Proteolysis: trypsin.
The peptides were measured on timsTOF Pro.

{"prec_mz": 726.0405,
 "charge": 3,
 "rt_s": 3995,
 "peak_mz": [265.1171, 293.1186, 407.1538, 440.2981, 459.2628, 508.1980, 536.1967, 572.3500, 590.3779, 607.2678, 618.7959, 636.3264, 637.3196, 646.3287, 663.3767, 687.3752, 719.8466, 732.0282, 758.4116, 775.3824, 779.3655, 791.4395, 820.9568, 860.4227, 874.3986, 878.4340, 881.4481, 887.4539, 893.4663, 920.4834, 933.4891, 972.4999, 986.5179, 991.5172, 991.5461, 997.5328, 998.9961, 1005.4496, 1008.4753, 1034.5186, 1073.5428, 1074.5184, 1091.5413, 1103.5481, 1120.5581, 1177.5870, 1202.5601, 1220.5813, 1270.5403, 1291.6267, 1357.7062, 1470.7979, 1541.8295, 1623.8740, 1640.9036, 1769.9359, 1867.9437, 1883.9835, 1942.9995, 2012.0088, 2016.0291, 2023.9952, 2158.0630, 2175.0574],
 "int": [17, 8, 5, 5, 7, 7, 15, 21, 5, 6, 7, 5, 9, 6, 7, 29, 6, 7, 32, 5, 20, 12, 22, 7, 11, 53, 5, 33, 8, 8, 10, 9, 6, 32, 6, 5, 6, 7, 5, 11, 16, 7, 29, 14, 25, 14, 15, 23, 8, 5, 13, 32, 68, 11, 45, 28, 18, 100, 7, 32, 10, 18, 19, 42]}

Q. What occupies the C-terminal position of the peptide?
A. R, that is, arginine.

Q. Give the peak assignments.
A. y4 (459.2628); y5 +I (572.3500); y6 +D (687.3752); y7 +A (758.4116); y8 +E (887.4539); y9 +V (986.5179); y10 +S (1073.5428); y12 +RQ (1357.7062); y13 +L (1470.7979); y14 +A (1541.8295); y15 +V (1640.9036); y15++ (820.9568); y16 +E (1769.9359); y17 +N (1883.9835); b3 +YEN (407.1538); b4 +E (536.1967); b9 (1103.5481); y15-NH3 (1623.8740); y17-H2O++ (933.4891); b11-H2O++ (636.3264); a2 (265.1171); a4 (508.1980); internal VALR (440.2981)

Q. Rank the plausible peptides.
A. YENEVALRQSVEADINGLR
Certainty: 90%

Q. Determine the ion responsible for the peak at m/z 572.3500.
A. The signal at m/z 572.3500 is annotated y5: the last 5 residues (INGLR), charge 1+.

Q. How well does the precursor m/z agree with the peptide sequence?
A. The calculated value is m/z 726.0379, and the resulting error is +3.5 ppm.

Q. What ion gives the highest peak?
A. For m/z 1883.9835, the assignment is y17: the last 17 residues (NEVALRQSVEADINGLR), charge 1+.

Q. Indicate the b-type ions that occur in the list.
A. b3, b4 and b9.